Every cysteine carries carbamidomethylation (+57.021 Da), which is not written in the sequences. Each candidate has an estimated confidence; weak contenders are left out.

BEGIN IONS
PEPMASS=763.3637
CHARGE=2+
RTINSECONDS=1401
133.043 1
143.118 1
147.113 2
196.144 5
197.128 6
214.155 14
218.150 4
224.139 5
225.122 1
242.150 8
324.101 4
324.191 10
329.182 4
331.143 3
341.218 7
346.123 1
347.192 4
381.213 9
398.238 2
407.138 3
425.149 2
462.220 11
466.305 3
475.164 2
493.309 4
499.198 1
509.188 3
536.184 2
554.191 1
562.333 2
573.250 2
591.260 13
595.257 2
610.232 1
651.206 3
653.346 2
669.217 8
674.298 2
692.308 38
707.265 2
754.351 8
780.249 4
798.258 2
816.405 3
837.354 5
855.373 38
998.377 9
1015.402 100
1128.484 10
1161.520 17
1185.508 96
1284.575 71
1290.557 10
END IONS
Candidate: QLVGICYTEDEAK (confident)
Mods: only the fixed ones
Explained intensity: 93%
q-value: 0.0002
Residues the ladder does not order: Q1-L2
Peaks accounted for: 133.04 [imm. C(cam)]; 147.11 [y(1)]; 214.16 [a(2)]; 218.15 [y(2)]; 224.14 [b(2)-H2O]; 225.12 [b(2)-NH3]; 242.15 [b(2)]; 324.10 [internal-CY]; 324.19 [b(3)-NH3]; 329.18 [y(3)-H2O]; 331.14 [internal-GIC]; 341.22 [b(3)]; 346.12 [internal-TED]; 347.19 [y(3)]; 381.21 [b(4)-NH3]; 398.24 [b(4)]; 407.14 [internal-CYT-H2O]; 425.15 [internal-CYT]; 462.22 [y(4)]; 475.16 [internal-TEDE]; 493.31 [b(5)-H2O]; 499.20 [y(8)-H2O^2+]; 509.19 [internal-YTED]; 554.19 [internal-CYTE]; 573.25 [y(5)-H2O]; 591.26 [y(5)]; 653.35 [b(6)-H2O]; 674.30 [y(6)-H2O]; 692.31 [y(6)]; 754.35 [precursor-H2O^2+]; 816.41 [b(7)-H2O]; 837.35 [y(7)-H2O]; 855.37 [y(7)]; 998.38 [y(8)-NH3]; 1015.40 [y(8)]; 1128.48 [y(9)]; 1161.52 [b(10)-H2O]; 1185.51 [y(10)]; 1284.58 [y(11)]; 1290.56 [b(11)-H2O]

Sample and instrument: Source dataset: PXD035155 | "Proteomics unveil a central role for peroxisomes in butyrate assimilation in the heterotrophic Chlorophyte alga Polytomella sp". Source organism: Polytomella sp. SAG 198.80. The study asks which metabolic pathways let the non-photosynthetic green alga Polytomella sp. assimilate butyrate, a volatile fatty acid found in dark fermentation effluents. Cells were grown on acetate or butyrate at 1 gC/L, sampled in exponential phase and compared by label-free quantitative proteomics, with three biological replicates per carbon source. Conditions of this sample: strain: SAG 198.80; material: cells; medium: HAP medium with acetate (1 gC/L); time: exponential growth phase. Protein digestion was performed with trypsin. Data were collected on Q Exactive HF.